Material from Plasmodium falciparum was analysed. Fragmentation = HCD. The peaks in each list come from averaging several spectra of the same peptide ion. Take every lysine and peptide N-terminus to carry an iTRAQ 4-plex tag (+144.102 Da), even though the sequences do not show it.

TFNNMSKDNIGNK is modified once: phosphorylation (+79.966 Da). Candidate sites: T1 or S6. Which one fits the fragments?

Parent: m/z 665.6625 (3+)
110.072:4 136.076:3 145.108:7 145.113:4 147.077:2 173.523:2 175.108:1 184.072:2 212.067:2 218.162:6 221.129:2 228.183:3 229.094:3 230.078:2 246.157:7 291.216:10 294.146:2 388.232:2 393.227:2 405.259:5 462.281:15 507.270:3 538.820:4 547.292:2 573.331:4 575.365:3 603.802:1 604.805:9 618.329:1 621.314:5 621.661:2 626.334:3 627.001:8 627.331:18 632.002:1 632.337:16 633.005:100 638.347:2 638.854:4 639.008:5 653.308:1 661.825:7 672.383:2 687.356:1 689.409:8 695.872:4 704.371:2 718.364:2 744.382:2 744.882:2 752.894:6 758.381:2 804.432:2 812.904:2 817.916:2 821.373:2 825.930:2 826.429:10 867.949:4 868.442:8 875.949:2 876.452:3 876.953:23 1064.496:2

The peptide is TFNNMS(+79.97)KDNIGNK; the site is S6. b1 at 246.157, b3 at 507.270 and b4 at 621.314 can be explained by S6 but not by T1.

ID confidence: 0.99
Peak identities:
145.108  whole tag
218.162  a1
229.094  NN internal
230.078  DN internal
246.157  b1
291.216  y1
388.232  y2-NH3
393.227  b2
405.259  y2
462.281  y3
507.270  b3
538.820  y7(2+)
547.292  b7-H3PO4(2+)
573.331  y8-H3PO4(2+)
575.365  y4
604.805  b8-H3PO4(2+)
621.314  b4
633.005  parent-H3PO4(3+)
638.854  y9-H3PO4(2+)
661.825  b9-H3PO4(2+)
672.383  y5-NH3
689.409  y5
695.872  y10-H3PO4(2+)
718.364  b10-H3PO4(2+)
752.894  y11-H3PO4(2+)
804.432  y6
821.373  b6-H3PO4
826.429  y12-H3PO4(2+)